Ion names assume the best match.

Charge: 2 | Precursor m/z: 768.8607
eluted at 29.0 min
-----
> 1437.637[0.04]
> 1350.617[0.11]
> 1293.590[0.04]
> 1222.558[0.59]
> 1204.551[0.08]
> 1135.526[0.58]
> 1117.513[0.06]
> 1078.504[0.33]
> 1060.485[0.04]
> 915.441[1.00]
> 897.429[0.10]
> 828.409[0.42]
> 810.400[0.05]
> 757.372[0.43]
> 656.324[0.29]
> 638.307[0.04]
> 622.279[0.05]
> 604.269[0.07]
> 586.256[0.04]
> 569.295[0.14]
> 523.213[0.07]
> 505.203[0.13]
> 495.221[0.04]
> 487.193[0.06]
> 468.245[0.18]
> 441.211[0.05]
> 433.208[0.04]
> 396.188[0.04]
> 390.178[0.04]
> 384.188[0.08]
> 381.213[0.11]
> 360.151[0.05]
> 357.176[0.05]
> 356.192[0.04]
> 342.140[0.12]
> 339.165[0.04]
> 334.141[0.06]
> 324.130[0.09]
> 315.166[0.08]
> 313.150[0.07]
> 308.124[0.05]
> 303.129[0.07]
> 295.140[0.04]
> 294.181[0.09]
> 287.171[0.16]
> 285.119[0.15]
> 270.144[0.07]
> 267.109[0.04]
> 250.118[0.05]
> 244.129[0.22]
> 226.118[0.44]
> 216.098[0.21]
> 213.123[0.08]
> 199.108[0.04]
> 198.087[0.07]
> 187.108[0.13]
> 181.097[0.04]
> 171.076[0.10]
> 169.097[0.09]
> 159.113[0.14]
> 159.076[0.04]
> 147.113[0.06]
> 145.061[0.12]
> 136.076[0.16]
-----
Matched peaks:
147.113,y1+ +K
294.181,y2+ +F
381.213,y3+ +S
468.245,y4+ +S
569.295,y5+ +T
656.324,y6+ +S
757.372,y7+ +T
828.409,y8+ +A
915.441,y9+ +S
1078.504,y10+ +Y
1135.526,y11+ +G
1222.558,y12+ +S
1293.590,y13+ +A
1350.617,y14+ +G
1437.637,y15+ +S
187.108,b2+ +VS
244.129,b3+ +G
315.166,b4+ +A
622.279,b7+ +SGY
638.307,y6-H2O+
810.400,y8-H2O+
897.429,y9-H2O+
1060.485,y10-H2O+
1117.513,y11-H2O+
1204.551,y12-H2O+
169.097,b2-H2O+
226.118,b3-H2O+
384.188,b5-H2O+
441.211,b6-H2O+
604.269,b7-H2O+
159.113,a2+
287.171,a4+
145.061,internal-SG
159.076,internal-AS
198.087,internal-SGA-H2O
216.098,internal-SGA
303.129,internal-SGAS
308.124,internal-SGY
136.076,immonium Y
Ranked matches:
- VSGASGYSATSTSSFK (secure)
PTMs: none
Monoisotopic mass: 1535.7104 Da
Mass error: -2.3 ppm
Share of listed intensity explained: 81%
Protein: Ceramide transfer protein (CERT1, Q9Y5P4)
Protein positions: 137-152
Organism: Homo sapiens
Measured neutral mass: 1535.707 Da

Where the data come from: The sample comes from Homo sapiens. Fragmentation was carried out by HCD.